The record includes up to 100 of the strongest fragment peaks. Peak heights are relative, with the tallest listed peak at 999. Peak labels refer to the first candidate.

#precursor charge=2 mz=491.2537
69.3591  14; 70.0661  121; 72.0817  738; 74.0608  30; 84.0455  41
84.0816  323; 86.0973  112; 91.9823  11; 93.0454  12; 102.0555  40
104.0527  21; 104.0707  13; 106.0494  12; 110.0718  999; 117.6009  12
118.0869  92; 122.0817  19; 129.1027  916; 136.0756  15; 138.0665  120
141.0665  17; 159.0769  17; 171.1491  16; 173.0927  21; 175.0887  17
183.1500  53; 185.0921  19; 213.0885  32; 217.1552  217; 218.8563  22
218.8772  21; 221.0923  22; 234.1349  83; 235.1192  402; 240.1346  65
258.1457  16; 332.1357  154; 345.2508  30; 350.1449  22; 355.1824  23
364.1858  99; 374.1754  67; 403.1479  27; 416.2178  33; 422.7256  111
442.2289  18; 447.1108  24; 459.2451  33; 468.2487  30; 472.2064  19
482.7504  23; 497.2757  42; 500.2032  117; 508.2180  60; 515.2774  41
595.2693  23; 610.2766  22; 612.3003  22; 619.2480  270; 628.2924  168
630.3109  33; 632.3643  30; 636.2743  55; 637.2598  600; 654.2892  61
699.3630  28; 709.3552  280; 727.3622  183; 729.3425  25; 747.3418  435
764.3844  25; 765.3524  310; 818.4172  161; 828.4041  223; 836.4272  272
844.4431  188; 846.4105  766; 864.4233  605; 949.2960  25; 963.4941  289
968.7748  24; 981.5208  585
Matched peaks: 118.0869 [y1 +V] | 217.1552 [y2 +V] | 345.2508 [y3 +K] | 632.3643 [y6 +TGE] | 844.4431 [y8 +PD] | 422.7256 [y8++] | 235.1192 [b2 +HP] | 350.1449 [b3 +D] | 508.2180 [b5 +TG] | 637.2598 [b6 +E] | 765.3524 [b7 +K] | 864.4233 [b8 +V] | 332.1357 [b3-H2O] | 619.2480 [b6-H2O] | 747.3418 [b7-H2O] | 374.1754 [b7-H2O++] | 846.4105 [b8-H2O] | 836.4272 [a8] | 141.0665 [TG-H2O internal] | 159.0769 [TG internal] | 185.0921 [PD-CO internal] | 213.0885 [PD internal] | 240.1346 [EK-H2O internal] | 258.1457 [EK internal] | 403.1479 [DTGE internal] | 416.2178 [TGEK internal] | 500.2032 [PDTGE internal] | 628.2924 [PDTGEK internal] | 70.0661 [P immonium] | 72.0817 [V immonium] | 74.0608 [T immonium] | 84.0455 [E-H2O immonium] | 84.0816 [K-NH3 immonium] | 102.0555 [E immonium] | 110.0718 [H immonium]
Putative IDs:
  HPDTGEKVV (confidence 99%)
Modifications: none
Chemical formula: C42H68N12O15
Explained intensity: 65%
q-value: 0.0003
Organism: Homo sapiens

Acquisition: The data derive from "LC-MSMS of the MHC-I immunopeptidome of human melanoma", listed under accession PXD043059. The sample originates from Homo sapiens. Enzyme field: none; sample not digested. Measured on orbitrap.